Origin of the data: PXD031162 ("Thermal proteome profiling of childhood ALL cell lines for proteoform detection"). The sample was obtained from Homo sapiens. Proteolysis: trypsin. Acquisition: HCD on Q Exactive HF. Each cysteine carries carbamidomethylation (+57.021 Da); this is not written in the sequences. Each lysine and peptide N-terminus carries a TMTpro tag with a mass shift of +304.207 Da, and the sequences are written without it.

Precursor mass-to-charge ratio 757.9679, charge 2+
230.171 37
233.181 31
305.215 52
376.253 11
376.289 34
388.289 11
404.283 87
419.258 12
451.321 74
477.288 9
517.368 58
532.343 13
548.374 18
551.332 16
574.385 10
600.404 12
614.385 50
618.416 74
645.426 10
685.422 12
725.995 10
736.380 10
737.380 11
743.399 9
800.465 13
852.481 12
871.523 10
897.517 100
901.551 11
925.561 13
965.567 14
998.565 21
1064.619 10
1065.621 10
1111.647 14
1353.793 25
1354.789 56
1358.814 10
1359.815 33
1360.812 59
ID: VLTPWYK, 99%
PTMs: only the fixed ones
Matched intensity: 57%
Bonds covered: 6 of 6
Source protein: Nuclear cap-binding protein subunit 1 (NCBP1, Q09161)
Protein positions: 735-741
Specificity: one end was not made by the enzyme
Labelled peaks: 897.517: y4 | 404.283: b1 | 618.416: b3 | 451.321: y1 | 517.368: b2 | 305.215: cleaved tag | 614.385: y2 | 376.289: a1 | 998.565: y5 | 1111.647: y6 | 800.465: y3 | 600.404: b3-H2O | 901.551: b5 | 1065.621: b6 M+1 | 1064.619: b6